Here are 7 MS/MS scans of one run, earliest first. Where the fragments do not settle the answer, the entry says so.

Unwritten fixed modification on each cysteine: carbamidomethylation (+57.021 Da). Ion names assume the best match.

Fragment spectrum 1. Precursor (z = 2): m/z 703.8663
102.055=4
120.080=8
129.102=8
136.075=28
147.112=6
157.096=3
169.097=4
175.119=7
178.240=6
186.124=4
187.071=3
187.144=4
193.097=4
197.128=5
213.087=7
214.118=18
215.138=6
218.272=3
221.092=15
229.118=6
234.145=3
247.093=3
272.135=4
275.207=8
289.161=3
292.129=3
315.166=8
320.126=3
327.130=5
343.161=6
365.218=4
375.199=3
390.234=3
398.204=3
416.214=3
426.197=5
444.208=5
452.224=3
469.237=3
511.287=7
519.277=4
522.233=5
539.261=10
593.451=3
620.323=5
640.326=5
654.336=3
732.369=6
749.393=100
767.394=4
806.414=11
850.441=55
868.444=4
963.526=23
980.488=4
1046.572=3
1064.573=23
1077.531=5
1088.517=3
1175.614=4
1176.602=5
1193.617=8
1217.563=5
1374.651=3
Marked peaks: none made
Ranked matches: none found

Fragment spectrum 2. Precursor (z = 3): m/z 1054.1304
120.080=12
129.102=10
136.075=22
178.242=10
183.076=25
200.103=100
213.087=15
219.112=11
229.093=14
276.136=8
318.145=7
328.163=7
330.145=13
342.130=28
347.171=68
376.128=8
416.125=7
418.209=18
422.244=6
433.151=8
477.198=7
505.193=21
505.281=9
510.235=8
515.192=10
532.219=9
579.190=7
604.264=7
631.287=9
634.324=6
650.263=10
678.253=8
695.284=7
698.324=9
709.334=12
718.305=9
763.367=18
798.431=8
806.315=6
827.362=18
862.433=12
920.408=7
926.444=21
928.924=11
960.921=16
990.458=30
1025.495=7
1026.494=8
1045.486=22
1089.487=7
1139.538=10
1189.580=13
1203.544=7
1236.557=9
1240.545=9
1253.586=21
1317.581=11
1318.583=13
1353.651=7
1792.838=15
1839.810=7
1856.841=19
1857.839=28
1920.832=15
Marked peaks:
imm F 120.080
y1-18 129.102
imm Y 136.075
b2-17 183.076
b2 200.103
int(PD) 213.087
int(FA) 219.112
int(NN) 229.093
int(QF) 276.136
int(NNV) 328.163
b3-17 330.145
int(PDE) 342.130
b3 347.171
int(M[Oxidation]NN) 376.128
b4 418.209
int(GM[Oxidation]NN) 433.151
int(PDEY) 505.193
int(FAQY) 510.235
int(PDEYV) 604.264
y5 698.324
b6 709.334
int(PDEYVN) 718.305
y6 827.362
y15(2+) 960.921
y8 1089.487
y9 1203.544
b11 1240.545
y10 1317.581
y10+i 1318.583
y15 1920.832
Ranked matches: {"AQFAQYGM[Oxidation]NNVPDEYVNNYVEEMM[Dioxidation]KK": "20%", "AQFAQYGM[Oxidation]NNVPDEYVNNYVEEM[Dioxidation]MKK": "20%"}
The fragments leave the site open.

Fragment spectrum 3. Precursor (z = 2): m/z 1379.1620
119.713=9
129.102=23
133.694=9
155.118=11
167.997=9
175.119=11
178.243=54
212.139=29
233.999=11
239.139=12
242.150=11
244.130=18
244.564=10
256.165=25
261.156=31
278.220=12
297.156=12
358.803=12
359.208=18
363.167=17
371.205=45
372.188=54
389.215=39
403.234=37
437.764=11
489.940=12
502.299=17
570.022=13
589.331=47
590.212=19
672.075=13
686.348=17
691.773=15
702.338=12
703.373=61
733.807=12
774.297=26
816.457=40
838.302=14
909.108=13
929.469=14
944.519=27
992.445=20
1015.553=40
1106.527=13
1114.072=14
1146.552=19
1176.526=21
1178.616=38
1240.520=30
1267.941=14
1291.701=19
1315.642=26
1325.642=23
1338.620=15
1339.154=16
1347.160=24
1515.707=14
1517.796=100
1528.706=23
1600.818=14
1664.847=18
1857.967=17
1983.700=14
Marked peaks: none made
Ranked matches: no confident match

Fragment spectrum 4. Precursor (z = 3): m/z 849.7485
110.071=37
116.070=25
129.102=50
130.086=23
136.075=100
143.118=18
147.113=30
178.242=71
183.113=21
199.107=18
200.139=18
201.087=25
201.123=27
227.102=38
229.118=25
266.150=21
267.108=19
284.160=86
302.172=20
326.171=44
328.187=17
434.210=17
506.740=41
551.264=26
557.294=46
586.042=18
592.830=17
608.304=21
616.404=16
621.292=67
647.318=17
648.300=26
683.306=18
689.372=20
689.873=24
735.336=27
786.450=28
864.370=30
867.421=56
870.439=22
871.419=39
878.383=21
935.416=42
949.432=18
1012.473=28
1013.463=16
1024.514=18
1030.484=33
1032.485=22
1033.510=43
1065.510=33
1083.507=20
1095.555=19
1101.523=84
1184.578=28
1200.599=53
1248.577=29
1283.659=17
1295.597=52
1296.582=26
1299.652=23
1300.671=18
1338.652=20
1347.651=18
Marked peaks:
imm H 110.071
y1-18 129.102
y1-17 130.086
imm Y 136.075
y1 147.113
int(PE-28) 199.107
int(GE[Methyl]) 201.087
int(ID-28) 201.123
int(PE) 227.102
int(ID) 229.118
b2 267.108
int(E[Methyl]IA) 328.187
b8(2+) 434.210
b9-18(2+) 506.740
b10(2+) 551.264
y5-64 557.294
b5 608.304
y5 621.292
y6 735.336
y7 864.370
b8 867.421
y8-64 871.419
y8 935.416
b9-18 1012.473
b9 1030.484
b10-18 1083.507
b10 1101.523
y11-64 1184.578
b11 1200.599
y11 1248.577
b12 1299.652
y12 1347.651
Ranked matches: {"EHIDLTGTYAVVGE[Methyl]IAENPETM[Oxidation]K": "70%", "EHIDLTGTYAVVGEIAE[Methyl]NPETM[Oxidation]K": "10%"}
The fragments leave the site open.

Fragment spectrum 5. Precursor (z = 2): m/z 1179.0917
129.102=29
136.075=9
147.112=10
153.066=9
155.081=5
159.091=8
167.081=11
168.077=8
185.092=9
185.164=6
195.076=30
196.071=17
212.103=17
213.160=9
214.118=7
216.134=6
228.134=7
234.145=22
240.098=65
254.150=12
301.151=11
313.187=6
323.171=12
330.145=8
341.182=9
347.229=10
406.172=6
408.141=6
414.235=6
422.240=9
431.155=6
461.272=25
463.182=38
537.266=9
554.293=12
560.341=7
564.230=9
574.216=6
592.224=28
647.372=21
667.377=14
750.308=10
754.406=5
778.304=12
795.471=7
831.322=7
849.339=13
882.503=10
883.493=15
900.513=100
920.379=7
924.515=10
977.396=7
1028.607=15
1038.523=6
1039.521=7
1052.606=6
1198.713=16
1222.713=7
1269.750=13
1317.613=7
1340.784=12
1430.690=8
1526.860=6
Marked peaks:
imm Y 136.075
a2 185.164
b2 213.160
y9 1038.523
y9+i 1039.521
Ranked matches: {"VIVADLGCVLYDGDDSFTIKR with an M+1 precursor": "60%"}

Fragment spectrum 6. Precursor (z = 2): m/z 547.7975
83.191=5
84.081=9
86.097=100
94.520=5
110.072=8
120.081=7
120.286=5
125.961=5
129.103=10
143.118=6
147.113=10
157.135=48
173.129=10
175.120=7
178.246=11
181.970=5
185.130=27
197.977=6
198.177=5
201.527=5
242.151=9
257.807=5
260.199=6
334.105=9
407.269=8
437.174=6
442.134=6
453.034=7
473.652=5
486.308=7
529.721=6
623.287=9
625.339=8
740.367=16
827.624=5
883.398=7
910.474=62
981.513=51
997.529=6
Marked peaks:
imm K-17 84.081
imm L/I 86.097
imm F 120.081
y1-18 129.103
y1 147.113
a2 157.135
b2 185.130
b3 242.151
y2 260.199
int(DW[Dioxidation]) 334.105
y3 407.269
y4 625.339
y5 740.367
y7 910.474
y8 981.513
Ranked matches: {"IAGLDW[Dioxidation]FLK": "90%"}

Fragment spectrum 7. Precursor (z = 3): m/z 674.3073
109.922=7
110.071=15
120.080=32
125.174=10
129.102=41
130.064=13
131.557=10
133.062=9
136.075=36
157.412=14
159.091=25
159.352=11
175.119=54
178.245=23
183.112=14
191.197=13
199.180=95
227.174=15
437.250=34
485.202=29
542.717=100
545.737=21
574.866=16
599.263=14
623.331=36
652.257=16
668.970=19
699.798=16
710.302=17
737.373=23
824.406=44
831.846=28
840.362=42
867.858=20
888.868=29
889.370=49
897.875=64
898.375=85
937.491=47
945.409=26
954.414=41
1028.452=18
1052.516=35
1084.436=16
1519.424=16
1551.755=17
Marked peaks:
imm F 120.080
imm Y 136.075
imm W 159.091
y1 175.119
a2 199.180
b2 227.174
y3 437.250
y4 623.331
y5 737.373
y6 824.406
y13-17(2+) 831.846
y13(2+) 840.362
y14-18(2+) 888.868
y14-17(2+) 889.370
y14(2+) 897.875
y14(2+)+i 898.375
y7 937.491
y15-18(2+) 945.409
y15(2+) 954.414
y8 1052.516
b9 1084.436
Ranked matches: {"LIDNFVNDDLSNWYVR and a calcium ion in place of two protons (+37.947 Da), position not fixed by the fragments": "90%"}

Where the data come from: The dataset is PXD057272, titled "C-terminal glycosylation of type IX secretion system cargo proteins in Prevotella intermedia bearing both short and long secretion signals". Sample from Prevotella intermedia ATCC 25611 = DSM 20706. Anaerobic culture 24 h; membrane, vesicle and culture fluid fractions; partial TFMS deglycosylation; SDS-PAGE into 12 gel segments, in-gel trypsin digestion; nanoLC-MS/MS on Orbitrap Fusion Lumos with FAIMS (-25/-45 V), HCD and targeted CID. Recorded for this sample: strain: ATCC 25611; medium: brain-heart infusion and tryptic soy broth with hemin, vitamin K and cysteine; time: 24 h growth. Proteins were proteolysed with trypsin. Analysis was carried out on Orbitrap Fusion Lumos.